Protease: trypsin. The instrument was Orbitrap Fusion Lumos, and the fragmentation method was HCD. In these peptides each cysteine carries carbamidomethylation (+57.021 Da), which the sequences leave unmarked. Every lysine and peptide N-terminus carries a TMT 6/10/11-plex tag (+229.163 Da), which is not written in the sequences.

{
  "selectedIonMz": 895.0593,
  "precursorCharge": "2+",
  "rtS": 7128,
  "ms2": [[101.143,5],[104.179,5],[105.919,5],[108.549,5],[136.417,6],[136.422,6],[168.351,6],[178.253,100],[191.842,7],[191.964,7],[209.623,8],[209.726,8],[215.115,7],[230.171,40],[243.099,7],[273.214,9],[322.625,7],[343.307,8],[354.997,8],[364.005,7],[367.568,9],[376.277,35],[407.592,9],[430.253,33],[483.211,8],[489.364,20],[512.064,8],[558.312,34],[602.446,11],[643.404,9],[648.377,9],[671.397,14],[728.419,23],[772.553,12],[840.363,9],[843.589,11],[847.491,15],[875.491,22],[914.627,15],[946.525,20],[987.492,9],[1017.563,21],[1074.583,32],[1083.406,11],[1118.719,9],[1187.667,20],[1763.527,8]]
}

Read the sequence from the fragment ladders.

The precursor sits at m/z 895.0593 with charge 2+, so the neutral mass is 1788.104 Da.

y series, C-terminal residue first, counted from water plus a proton (19.018):
y1 376.277: +357.259 = K(+229.16)
y2 489.364: +113.087 = L/I
y3 602.446: +113.082 = L/I
y5 772.553: +170.107 = a gap that may be A + V, or G + L/I (this step gives no order)
y6 843.589: +71.036 = A
y7 914.627: +71.038 = A
y9 1118.719: +204.092 = a gap that may be F + G (this step gives no order)
MH+ - last y ion: 670.39 = residues not identified by this step

The b ions, taken from the N-terminus, build up from a proton (1.007):
b2 430.253: +429.246 = a gap that may be A + E, after taking off the terminal +229.16 (this step gives no order)
b3 558.312: +128.059 = Q
b4 671.397: +113.085 = L/I
b5 728.419: +57.022 = G
b6 875.491: +147.072 = F
b7 946.525: +71.034 = A
b8 1017.563: +71.038 = A
b9 1074.583: +57.020 = G
b10 1187.667: +113.084 = L/I
From the end of the b ladder to the whole peptide (MH+, less water): 583.43 = residues not identified by this step

Putting the steps together: {429.246}QLGFAAGLLLK. This is not a full sequence. Any L could be I.

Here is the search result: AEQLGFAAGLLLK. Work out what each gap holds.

Gap 429.246 -> [+229.1629]-AE (429.243)
Calculated mass 1788.092 Da; observed 1788.104 Da.

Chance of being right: 99%
Explained peaks:
mz,ion
230.171,tag ion
273.214,a1
376.277,y1
430.253,b2
489.364,y2
558.312,b3
602.446,y3
643.404,a4
671.397,b4
728.419,b5
772.553,y5
843.589,y6
847.491,a6
875.491,b6
914.627,y7
946.525,b7
1017.563,b8
1074.583,b9
1118.719,y9
1187.667,b10